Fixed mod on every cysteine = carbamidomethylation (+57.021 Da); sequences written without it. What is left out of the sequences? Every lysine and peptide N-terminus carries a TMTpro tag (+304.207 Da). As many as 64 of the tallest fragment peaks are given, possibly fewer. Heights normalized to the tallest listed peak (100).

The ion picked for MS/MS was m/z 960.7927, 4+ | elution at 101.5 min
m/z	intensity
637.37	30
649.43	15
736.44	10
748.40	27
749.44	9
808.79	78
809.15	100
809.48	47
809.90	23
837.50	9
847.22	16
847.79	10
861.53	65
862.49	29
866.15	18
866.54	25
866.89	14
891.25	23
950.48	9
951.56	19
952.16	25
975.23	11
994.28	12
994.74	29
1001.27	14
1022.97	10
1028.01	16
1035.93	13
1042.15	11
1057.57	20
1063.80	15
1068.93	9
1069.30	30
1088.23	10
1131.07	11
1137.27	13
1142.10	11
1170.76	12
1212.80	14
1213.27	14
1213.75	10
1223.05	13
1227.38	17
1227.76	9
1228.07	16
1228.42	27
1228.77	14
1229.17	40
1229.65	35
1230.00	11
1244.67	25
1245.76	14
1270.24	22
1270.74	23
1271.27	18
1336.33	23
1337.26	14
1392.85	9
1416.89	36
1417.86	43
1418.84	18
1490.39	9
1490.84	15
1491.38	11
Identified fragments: 637.37 is y3 | 736.44 is y4 | 837.50 is y5 | 1244.67 is y8 | 951.56 is y11++ | 1063.80 is y13++ | 1212.80 is y16++ | 809.15 is y16+++ | 1270.24 is y17++ | 1490.39 is y21++ | 649.43 is b3 | 748.40 is b4 | 861.53 is b5 | 1057.57 is b7 | 1170.76 is b8 | 1416.89 is b10 | 749.44 is b4 isotope | 862.49 is b5 isotope | 1245.76 is y8 isotope
Sequence: IACVLPVLMDGIQSHPQKPFYTVGEK
Conf.: firm, 99%
Modified residues: only the fixed ones | Monoisotopic mass: 3839.1299 Da | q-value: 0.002

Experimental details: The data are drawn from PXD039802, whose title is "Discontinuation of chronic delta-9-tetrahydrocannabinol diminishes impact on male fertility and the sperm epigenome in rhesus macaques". Organism: Macaca mulatta. Sample conditions: run type: fraction series; material: seminal fluid; mixed conditions: pre-THC, moderate THC, heavy THC and post-discontinuation samples plus pooled reference. The proteins had been digested by trypsin. For these measurements the instrument was Orbitrap Fusion. Fragments were measured at unit resolution, so match them within 0.5 m/z.